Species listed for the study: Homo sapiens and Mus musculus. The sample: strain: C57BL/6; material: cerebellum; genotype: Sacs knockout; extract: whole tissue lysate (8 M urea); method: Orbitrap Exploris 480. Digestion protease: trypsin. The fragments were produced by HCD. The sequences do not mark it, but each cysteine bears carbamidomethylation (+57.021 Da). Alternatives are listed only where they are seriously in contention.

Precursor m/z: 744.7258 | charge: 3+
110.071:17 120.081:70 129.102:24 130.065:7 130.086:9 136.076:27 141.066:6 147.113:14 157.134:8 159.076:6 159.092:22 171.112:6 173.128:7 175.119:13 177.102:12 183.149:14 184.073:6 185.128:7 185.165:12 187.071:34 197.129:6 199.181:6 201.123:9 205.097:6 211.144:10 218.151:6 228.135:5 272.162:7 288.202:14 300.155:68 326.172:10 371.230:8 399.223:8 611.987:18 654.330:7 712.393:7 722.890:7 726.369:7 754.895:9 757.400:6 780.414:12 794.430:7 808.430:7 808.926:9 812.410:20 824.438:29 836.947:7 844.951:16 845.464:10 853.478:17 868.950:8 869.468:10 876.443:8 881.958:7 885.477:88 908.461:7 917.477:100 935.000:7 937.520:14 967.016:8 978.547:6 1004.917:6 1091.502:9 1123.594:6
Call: GELVPLDTVLDM(ox)LRDAM(ox)LAK (90%)
PTMs: oxidation on M12 and oxidation on M17 | Intensity explained: 47% | Backbone bonds with an ion: 8 of 19 | Species: Mus musculus | Stretches of unproven order: G1-E2, T8-L18
Interpreted peaks: {"147.113": "y1", "218.151": "y2", "754.895": "y13^2+", "812.410": "y14^2+", "868.950": "y15^2+", "917.477": "y16^2+", "967.016": "y17^2+", "187.071": "b2", "300.155": "b3", "399.223": "b4", "129.102": "y1-H2O", "130.086": "y1-NH3", "201.123": "y2-NH3", "780.414": "y14-CH4SO^2+", "836.947": "y15-CH4SO^2+", "885.477": "y16-CH4SO^2+", "159.076": "a2", "272.162": "a3", "371.230": "a4", "326.172": "internal PLD"}